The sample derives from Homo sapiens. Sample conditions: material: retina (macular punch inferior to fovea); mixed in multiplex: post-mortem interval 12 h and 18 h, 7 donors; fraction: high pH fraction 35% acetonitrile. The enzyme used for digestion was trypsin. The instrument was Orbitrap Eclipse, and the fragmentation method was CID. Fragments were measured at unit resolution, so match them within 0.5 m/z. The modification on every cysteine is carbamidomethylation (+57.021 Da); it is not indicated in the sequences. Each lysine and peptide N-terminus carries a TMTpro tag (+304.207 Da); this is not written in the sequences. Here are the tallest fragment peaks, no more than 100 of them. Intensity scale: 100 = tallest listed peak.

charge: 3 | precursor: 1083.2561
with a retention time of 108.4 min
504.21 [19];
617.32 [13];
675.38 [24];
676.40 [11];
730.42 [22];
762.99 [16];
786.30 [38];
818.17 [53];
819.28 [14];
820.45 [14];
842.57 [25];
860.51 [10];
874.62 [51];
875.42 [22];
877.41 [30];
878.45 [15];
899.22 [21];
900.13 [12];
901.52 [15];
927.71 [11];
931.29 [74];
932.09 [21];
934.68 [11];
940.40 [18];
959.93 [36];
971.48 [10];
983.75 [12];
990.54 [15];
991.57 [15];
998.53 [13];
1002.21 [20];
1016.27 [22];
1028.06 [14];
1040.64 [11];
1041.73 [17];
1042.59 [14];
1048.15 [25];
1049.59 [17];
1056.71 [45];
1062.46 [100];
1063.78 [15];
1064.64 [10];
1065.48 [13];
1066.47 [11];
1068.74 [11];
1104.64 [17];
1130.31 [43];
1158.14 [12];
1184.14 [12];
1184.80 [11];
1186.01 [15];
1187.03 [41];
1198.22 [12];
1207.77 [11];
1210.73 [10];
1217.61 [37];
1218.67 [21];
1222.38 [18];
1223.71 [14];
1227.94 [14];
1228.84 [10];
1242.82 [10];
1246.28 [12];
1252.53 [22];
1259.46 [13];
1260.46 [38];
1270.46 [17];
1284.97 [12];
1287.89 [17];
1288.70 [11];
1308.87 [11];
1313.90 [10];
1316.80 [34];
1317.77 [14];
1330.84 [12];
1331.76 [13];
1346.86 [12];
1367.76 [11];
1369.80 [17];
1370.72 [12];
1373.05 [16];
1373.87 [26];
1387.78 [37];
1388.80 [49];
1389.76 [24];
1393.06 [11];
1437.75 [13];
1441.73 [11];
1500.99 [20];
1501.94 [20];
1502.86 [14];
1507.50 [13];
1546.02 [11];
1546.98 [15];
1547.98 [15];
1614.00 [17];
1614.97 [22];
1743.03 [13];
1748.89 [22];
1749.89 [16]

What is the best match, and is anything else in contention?
#1 EQLPESAYM[Oxidation]HQLLGLNLLFLLSQNR [almost certain]

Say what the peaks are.
504.21	y4
617.32	y5
675.38	b3
676.40	b3 M+1
730.42	y6
818.17	b11++
874.62	b12++
877.41	y7
878.45	y7 M+1
901.52	b5
931.29	b13++
959.93	b14++
971.48	b6-NH3
990.54	y8
1016.27	b15++
1217.61	y10
1218.67	y10 M+1
1330.84	y11
1387.78	y12
1614.00	y14

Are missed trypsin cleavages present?
No site was missed.

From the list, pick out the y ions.
y4, y5, y6, y7, y8, y10, y11, y12 and y14.